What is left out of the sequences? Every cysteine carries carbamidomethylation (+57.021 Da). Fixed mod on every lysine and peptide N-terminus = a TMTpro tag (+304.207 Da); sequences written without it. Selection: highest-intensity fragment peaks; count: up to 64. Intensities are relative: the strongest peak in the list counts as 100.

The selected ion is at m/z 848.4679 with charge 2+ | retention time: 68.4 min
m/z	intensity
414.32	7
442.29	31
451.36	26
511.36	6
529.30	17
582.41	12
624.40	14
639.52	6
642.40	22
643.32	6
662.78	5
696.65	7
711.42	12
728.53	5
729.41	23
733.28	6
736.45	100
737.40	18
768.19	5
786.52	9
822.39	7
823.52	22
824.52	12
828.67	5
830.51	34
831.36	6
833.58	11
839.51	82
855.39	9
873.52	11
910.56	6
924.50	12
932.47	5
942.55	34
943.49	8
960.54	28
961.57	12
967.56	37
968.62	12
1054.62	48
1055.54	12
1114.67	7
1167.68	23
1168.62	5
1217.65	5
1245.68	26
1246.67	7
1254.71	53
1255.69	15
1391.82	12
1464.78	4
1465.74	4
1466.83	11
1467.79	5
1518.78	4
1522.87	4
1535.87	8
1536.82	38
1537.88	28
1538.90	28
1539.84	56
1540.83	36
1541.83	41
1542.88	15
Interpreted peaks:
  414.32 a1
  442.29 b1
  451.36 y1
  511.36 b2-18
  529.30 b2
  582.41 y2
  624.40 b3-18
  639.52 y3
  642.40 b3
  643.32 b3 13C
  711.42 b4-18
  729.41 b4
  736.45 y4
  737.40 y4 13C
  786.52 b5
  823.52 y5
  824.52 y5 13C
  839.51 precursor-18^2+
  873.52 b6
  910.56 y6
  932.47 a7
  942.55 b7-18
  943.49 b7-18 13C
  960.54 b7
  961.57 b7 13C
  967.56 y7
  968.62 y7 13C
  1054.62 y8
  1055.54 y8 13C
  1114.67 b9
  1167.68 y9
  1168.62 y9 13C
  1217.65 a10
  1245.68 b10
  1246.67 b10 13C
  1254.71 y10
  1255.69 y10 13C
Best candidate: HSLSGSSPGMK
Confidence: secure, 99%
Mods: only the fixed ones | Calculated mass: 1694.9271 Da | Matched intensity: 66% | Cleavages seen: 10 of 10 | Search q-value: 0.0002 | Protein: Serine/arginine repetitive matrix protein 2 (SRRM2, Q9UQ35)

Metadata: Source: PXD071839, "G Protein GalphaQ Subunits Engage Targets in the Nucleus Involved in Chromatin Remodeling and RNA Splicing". Source species: Homo sapiens. Recorded for this sample: strain: HEK293A; material: cells; extract: streptavidin pulldown of biotinylated proteins; multiplexed conditions: Galphaq(Q209L)-TurboID, Galphaq(wild type)-TurboID, TurboID-CaaX control. The sample was digested using trypsin. The measurements used Orbitrap Fusion as the mass spectrometer and CID for fragmentation. Low-resolution MS/MS; allow 0.5 m/z on fragment masses.